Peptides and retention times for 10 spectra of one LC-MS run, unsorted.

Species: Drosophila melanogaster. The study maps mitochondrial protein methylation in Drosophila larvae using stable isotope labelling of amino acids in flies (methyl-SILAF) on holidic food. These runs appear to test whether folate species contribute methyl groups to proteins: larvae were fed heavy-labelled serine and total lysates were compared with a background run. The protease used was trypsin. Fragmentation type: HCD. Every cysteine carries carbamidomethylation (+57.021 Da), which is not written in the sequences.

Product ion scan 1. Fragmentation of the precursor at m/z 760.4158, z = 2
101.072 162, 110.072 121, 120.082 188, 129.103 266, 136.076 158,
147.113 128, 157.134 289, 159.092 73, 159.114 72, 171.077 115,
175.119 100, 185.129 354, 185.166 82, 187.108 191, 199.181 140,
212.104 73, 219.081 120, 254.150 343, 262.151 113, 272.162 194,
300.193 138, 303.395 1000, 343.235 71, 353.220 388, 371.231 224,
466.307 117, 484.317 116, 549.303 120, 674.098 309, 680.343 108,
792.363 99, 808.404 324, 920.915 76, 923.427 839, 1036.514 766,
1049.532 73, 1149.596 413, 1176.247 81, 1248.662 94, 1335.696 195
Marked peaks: y1 175.119 | y2 262.151 | y5 549.303 | y6 680.343 | y7 808.404 | y8 923.427 | y9 1036.514 | y10 1149.596 | y11 1248.662 | y12 1335.696 | b2 185.129 | b3 272.162 | b4 371.231 | b5 484.317 | b3-H2O 254.150 | b4-H2O 353.220 | b5-H2O 466.307 | a2 157.134 | a4 343.235 | internal SV-CO 159.114 | internal SV 187.108 | internal MS 219.081 | internal ISV 300.193 | imm(Q) 101.072
Putative peptide: AISVLIDQMSSISR (99%)
RT (min): 123.7

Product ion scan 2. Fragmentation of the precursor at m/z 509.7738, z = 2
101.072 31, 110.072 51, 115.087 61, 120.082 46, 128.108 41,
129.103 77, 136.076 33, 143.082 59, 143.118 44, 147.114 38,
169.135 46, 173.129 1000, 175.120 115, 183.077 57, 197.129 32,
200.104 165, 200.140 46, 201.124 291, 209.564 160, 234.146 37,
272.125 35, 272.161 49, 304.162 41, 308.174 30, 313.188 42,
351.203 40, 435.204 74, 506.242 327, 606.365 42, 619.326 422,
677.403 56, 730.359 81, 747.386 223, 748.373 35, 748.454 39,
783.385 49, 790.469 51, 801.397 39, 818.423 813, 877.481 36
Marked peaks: y1 175.120 | y2 304.162 | y3 435.204 | y4 506.242 | y5 619.326 | y6 747.386 | y7 818.423 | b2 201.124 | b3 272.161 | y6-NH3 730.359 | y7-NH3 801.397 | a2 173.129 | internal AQ 200.104 | internal IAQ 313.188 | imm(Q) 101.072
Putative peptide: SIAQLAMER (99%)
Probably co-isolated: AAEAAAALGFK [z=2] - b2 143.082 | y1 147.114 | b3 272.125 | y3 351.203 | y6 606.365 | y7 677.403 | y9 877.481
RT (min): 85.9

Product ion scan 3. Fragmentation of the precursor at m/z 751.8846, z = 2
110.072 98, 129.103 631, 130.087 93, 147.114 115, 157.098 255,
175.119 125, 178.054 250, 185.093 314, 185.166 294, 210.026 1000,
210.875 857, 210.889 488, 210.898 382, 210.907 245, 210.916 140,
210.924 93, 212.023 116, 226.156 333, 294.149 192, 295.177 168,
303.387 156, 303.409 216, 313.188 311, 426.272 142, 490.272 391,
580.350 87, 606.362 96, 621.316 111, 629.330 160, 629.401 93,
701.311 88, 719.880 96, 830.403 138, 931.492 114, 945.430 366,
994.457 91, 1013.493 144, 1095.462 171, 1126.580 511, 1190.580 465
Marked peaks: y1 147.114 | y2 294.149 | y4 490.272 | y5 621.316 | y9 994.457 | y11 1190.580 | b2 185.093 | b3 313.188 | b6 580.350 | b10 1013.493 | y1-H2O 129.103 | y1-NH3 130.087 | y4-CH4SO 426.272 | y11-CH4SO 1126.580 | b3-H2O 295.177 | a2 157.098 | p-CH4SO(2+) 719.880
Putative peptide: SPKPVAACAMPVM[Oxidation]K (99%)
RT (min): 61.7

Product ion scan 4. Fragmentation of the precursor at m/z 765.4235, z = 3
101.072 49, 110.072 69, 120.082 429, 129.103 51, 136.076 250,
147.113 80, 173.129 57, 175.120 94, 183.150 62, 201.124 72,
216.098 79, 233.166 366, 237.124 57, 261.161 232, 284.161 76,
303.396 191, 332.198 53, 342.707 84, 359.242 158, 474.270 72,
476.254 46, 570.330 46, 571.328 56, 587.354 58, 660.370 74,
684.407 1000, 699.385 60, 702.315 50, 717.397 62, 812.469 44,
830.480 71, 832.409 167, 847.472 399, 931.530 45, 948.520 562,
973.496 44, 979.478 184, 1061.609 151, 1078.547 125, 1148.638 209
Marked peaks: y1 175.120 | y3 359.242 | y4 474.270 | y5 587.354 | y6 684.407 | y6(2+) 342.707 | y7 847.472 | y8 948.520 | y9 1061.609 | y10 1148.638 | b2 261.161 | b3 332.198 | b5 476.254 | b7 660.370 | b8 717.397 | b9 830.480 | b10 931.530 | y5-NH3 570.330 | b6-H2O 571.328 | b8-H2O 699.385 | b9-H2O 812.469 | a2 233.166 | internal SL-CO 173.129 | internal SL 201.124 | internal SQ 216.098 | imm(Q) 101.072 | imm(F) 120.082 | imm(Y) 136.076
Putative peptide: FLAGSLAGITSQSLTYPLDLAR (99%)
RT (min): 139.2

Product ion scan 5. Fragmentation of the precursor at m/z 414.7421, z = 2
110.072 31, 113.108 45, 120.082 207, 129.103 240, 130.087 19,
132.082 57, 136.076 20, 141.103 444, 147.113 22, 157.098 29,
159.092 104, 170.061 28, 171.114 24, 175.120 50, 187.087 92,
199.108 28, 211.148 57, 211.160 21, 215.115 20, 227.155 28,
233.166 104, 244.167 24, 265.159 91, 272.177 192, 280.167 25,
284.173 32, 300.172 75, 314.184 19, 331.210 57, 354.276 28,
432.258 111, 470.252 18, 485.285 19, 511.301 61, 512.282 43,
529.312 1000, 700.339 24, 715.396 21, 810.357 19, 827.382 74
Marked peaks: y1 175.120 | y3 331.210 | y4 432.258 | y5 529.312 | y5(2+) 265.159 | y6 715.396 | b2 300.172 | y2-NH3 215.115 | y3-NH3 314.184 | y5-H2O 511.301 | y5-NH3 512.282 | a2 272.177 | internal VG-CO 129.103 | internal VG 157.098 | internal PT-CO 171.114 | internal PT 199.108 | imm(W) 159.092
Putative peptide: IWPTVGR (99%)
RT (min): 82.0

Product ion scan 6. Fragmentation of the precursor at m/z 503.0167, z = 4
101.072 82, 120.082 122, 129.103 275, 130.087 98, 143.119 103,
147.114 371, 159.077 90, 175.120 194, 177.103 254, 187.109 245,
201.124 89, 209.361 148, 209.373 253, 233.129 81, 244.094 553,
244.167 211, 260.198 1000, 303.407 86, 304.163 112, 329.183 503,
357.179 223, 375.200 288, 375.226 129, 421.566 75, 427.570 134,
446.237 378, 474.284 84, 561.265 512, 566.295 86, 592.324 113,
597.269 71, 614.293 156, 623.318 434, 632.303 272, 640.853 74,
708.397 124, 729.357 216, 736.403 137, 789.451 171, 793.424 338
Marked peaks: y1 175.120 | y2 304.163 | y3 375.200 | y4 446.237 | y5 561.265 | y6 632.303 | y7 729.357 | b4 474.284 | b6 708.397 | b10(2+) 592.324 | b11(2+) 640.853 | b11(3+) 427.570 | y6-H2O 614.293 | a2 177.103 | imm(F) 120.082
Putative peptide: GFLRPHKPYSPPADAAER (99%)
Probably co-isolated: VNNASQVGLGYQQK [z=3] - y1 147.114 | y4 566.295 | y5 623.318 | y6 736.403 | y7 793.424
RT (min): 65.6

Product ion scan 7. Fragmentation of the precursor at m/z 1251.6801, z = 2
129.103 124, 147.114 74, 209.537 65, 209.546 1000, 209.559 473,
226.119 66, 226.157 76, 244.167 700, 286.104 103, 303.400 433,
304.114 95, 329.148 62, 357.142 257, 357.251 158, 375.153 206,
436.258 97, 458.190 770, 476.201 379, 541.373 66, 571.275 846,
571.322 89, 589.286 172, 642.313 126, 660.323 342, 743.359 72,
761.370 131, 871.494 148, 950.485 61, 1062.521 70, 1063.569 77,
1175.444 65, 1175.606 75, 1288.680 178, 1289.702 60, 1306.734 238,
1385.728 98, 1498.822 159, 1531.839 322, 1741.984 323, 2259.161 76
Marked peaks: y1 147.114 | y2 244.167 | y3 357.251 | y5 541.373 | y11 1306.734 | y13 1531.839 | y15 1741.984 | y15(2+) 871.494 | b3 304.114 | b4 375.153 | b5 476.201 | b6 589.286 | b7 660.323 | b8 761.370 | y1-H2O 129.103 | y2-H2O 226.157 | y11-NH3 1289.702 | b3-H2O 286.104 | b4-H2O 357.142 | b5-H2O 458.190 | b6-H2O 571.275 | b7-H2O 642.313 | b8-H2O 743.359 | internal PQ 226.119 | internal PLPQ 436.258
Putative peptide: [Acetyl]-SSSATIATPLPQPQHQQFALLPK (99%)
RT (min): 118.6

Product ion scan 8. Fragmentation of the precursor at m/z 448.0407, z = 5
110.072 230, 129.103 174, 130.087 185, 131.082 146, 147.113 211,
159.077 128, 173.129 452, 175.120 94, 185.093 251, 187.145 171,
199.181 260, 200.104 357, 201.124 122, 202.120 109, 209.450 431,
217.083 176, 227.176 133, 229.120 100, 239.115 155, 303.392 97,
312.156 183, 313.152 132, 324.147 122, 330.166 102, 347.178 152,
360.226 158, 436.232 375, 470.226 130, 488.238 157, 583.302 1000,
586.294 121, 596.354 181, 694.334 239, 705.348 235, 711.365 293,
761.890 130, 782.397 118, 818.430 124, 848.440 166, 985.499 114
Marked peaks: y1 147.113 | y4 360.226 | y6 596.354 | y8 848.440 | y9 985.499 | y10(2+) 586.294 | y12(2+) 705.348 | y13(2+) 761.890 | y14(2+) 818.430 | b2 159.077 | b5 488.238 | y1-H2O 129.103 | y1-NH3 130.087 | b5-H2O 470.226 | a2 131.082 | internal SI-CO 173.129 | internal IL-CO 199.181 | internal SI 201.124 | internal DT 217.083 | internal IL 227.176 | internal ID 229.120 | internal TH 239.115 | internal IDT-H2O 312.156 | internal HW 324.147 | internal IDT 330.166 | imm(H) 110.072
Putative peptide: ASIDTILLTHWHHDHVGGVK (99%)
RT (min): 104.0

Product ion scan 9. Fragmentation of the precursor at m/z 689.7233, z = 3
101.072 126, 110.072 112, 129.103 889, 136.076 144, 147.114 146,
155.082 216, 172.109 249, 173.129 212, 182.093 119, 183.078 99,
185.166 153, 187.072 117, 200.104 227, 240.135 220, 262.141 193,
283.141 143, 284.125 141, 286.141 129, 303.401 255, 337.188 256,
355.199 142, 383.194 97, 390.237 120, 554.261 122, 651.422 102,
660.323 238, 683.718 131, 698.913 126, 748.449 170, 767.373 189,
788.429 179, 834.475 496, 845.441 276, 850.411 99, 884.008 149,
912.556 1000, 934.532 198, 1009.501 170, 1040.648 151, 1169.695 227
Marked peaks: y1 147.114 | y2 262.141 | y3 390.237 | y9 912.556 | y10 1040.648 | y11 1169.695 | y13(2+) 698.913 | y14(2+) 748.449 | y16(2+) 834.475 | y17(2+) 884.008 | y18(2+) 934.532 | b2 200.104 | y1-H2O 129.103 | b2-H2O 182.093 | b2-NH3 183.078 | b3-H2O 283.141 | b3-NH3 284.125 | b4-NH3 383.194 | b6-H2O 554.261 | b8-H2O 767.373 | b10-H2O 1009.501 | a1 101.072 | a2 172.109 | p-H2O(3+) 683.718 | internal PG 155.082 | internal EKP-H2O 337.188 | internal EKP 355.199
Putative peptide: QATVGDVNIEKPGALALKDK (99%)
RT (min): 87.4

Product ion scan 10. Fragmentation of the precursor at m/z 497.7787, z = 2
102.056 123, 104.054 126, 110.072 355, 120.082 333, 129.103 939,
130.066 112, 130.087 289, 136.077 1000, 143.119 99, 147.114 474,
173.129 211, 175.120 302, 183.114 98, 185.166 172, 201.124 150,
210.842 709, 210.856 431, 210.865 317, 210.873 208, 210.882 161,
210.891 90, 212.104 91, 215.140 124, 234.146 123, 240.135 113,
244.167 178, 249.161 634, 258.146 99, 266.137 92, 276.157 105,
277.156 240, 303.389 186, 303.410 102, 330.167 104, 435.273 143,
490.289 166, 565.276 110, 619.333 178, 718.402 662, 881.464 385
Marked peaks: y1 147.114 | y2 276.157 | y4 490.289 | y5 619.333 | y6 718.402 | y7 881.464 | b2 277.156 | y1-H2O 129.103 | y1-NH3 130.087 | y2-H2O 258.146 | a2 249.161 | internal TL 215.140 | internal VET 330.167 | imm(E) 102.056 | imm(Y) 136.077
Putative peptide: IYVETLEK (99%)
RT (min): 78.3